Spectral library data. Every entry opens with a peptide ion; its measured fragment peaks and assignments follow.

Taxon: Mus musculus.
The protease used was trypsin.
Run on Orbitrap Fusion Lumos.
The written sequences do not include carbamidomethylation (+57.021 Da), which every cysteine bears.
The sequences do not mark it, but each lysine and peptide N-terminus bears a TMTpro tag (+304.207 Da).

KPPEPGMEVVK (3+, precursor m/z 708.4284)
143.081 | 13
155.081 | 17
171.076 | 31
199.107 | 10
227.102 | 19
230.170 | 73
232.176 | 12
284.124 | 12 EPG internal
286.121 | 14 PGM internal
305.214 | 75 intact tag
322.240 | 11
324.155 | 26 PPE internal
355.264 | 15
369.261 | 27 b1^2
376.251 | 39
387.169 | 10
388.287 | 55
397.171 | 9
415.164 | 29 EPGM internal
451.319 | 100 y1
481.266 | 12
481.768 | 32
490.330 | 8
511.320 | 14
514.233 | 20 PGMEV internal
516.838 | 16
530.835 | 25 b4^2
532.312 | 11 y7^2
533.272 | 10
539.314 | 39
550.388 | 42 y2
565.363 | 23
580.390 | 21
581.394 | 21
582.398 | 24
583.398 | 24
609.268 | 9 PPEPGM internal
614.384 | 16
624.403 | 12
649.455 | 14 y3
652.397 | 17
693.884 | 19 y10^2
710.317 | 9
734.435 | 9
737.516 | 55 b1
737.914 | 18 b8^2
738.312 | 20
764.445 | 26
778.499 | 16 y4
809.386 | 15
837.378 | 16
864.473 | 37
906.485 | 13
962.532 | 13
1019.548 | 9
1060.663 | 10 b4
1063.612 | 39 y7
1132.596 | 15
1230.637 | 54
1245.646 | 74
1258.607 | 9
1260.614 | 14
1289.705 | 13 y9
1386.757 | 46 y10
Confidence: 99%

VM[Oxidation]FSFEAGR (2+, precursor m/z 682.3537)
110.071 | 13
115.086 | 3
120.080 | 18 imm. F
136.075 | 10
158.092 | 5 y1-NH3
175.118 | 15 y1
181.579 | 3
183.149 | 3
185.091 | 3
207.112 | 3
213.086 | 4
226.118 | 5
230.170 | 19
232.176 | 3
235.107 | 3
286.151 | 2 y3-NH3
295.139 | 4
303.177 | 12 y3
305.214 | 19 intact tag
321.208 | 3
323.224 | 15
333.209 | 3
357.187 | 3
376.251 | 5
376.287 | 16 a1
388.287 | 7
404.282 | 10 b1
406.261 | 7
418.297 | 5
433.272 | 2
434.256 | 2
451.319 | 27
461.302 | 3
490.294 | 16
522.357 | 3
538.351 | 7
550.387 | 3
564.403 | 3
575.383 | 6
579.289 | 3 y5
580.375 | 4
591.287 | 4
592.362 | 8
597.320 | 5
603.378 | 31
634.293 | 5
639.397 | 3
650.353 | 24 p-CH4SO^2
666.320 | 3 y6
721.419 | 3 b4-CH4SO
726.431 | 3
754.424 | 3
804.440 | 3
811.372 | 3
813.388 | 5 y7
839.368 | 3
873.462 | 4
891.473 | 5
896.425 | 6 y8-CH4SO
997.530 | 3 b6-CH4SO
1070.537 | 4
1124.551 | 3
1126.558 | 10
1143.578 | 100
Confidence: 99%

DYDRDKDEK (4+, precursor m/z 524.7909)
136.075 | 5 imm. Y
175.119 | 5
230.170 | 22
262.151 | 5
305.214 | 19 intact tag
388.288 | 12
420.241 | 25 b1
451.319 | 31 y1
507.249 | 5
522.357 | 7
580.362 | 17 y2
645.425 | 8
695.389 | 6 y3
698.331 | 14 b3
889.940 | 7
969.457 | 9 b5
1048.618 | 15
1049.677 | 5
1083.569 | 5
1206.549 | 8
1242.707 | 10 y5
1352.599 | 6
1356.642 | 5
1359.662 | 16
1362.655 | 12
1366.667 | 7
1398.818 | 6 y6
1507.718 | 15
1516.774 | 6
1516.788 | 14 b7
1520.786 | 23
1599.714 | 6
1606.736 | 11
1612.758 | 11
1615.745 | 15
1618.731 | 8
1624.761 | 18
1627.766 | 17
1630.784 | 22
1633.779 | 11
1655.767 | 7
1658.777 | 10
1663.839 | 7
1676.909 | 10 y8
1693.836 | 6
1708.854 | 6
1711.856 | 5
1758.850 | 8
1764.869 | 22
1767.877 | 22
1775.873 | 23
1781.037 | 7
1781.891 | 68
1785.052 | 8
1785.902 | 59
1805.874 | 6
1810.888 | 6
1814.902 | 6
1922.998 | 14
1938.162 | 6
1940.020 | 100
1941.172 | 5
1967.010 | 5
2096.141 | 20 p
Confidence: 99%

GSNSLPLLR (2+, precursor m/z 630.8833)
110.071 | 11
116.070 | 2
120.080 | 5
136.075 | 5
156.113 | 2
158.092 | 4 y1-NH3
169.133 | 4
170.092 | 5
175.118 | 24 y1
183.149 | 6
197.128 | 3
211.144 | 8
218.095 | 3
228.170 | 2
229.063 | 2
230.170 | 11
232.140 | 5
246.090 | 2
271.174 | 15 y2-NH3
288.202 | 2 y2
305.684 | 3
306.692 | 6
323.224 | 3
324.228 | 3 LPL internal
325.674 | 2
326.170 | 3
352.197 | 5
355.219 | 3
362.236 | 2 b1
369.224 | 5
376.287 | 5
388.287 | 3
404.282 | 14
404.752 | 2
418.298 | 3
420.241 | 3
451.319 | 14
469.274 | 4
481.311 | 9 y4-NH3
498.339 | 10 y4
513.343 | 2
522.356 | 3
541.341 | 9
563.309 | 3 b3
564.404 | 4
580.312 | 2
584.381 | 2
612.378 | 6
622.348 | 3 a4
650.341 | 12 b4
668.405 | 3
735.430 | 3 a5
745.415 | 3 b5-H2O
763.425 | 9 b5
816.479 | 4
973.560 | 2 b7
1015.573 | 2
1031.593 | 2
1083.601 | 2
1085.606 | 4
1087.617 | 8
1089.607 | 3
1104.464 | 5
1105.637 | 100
Confidence: 99%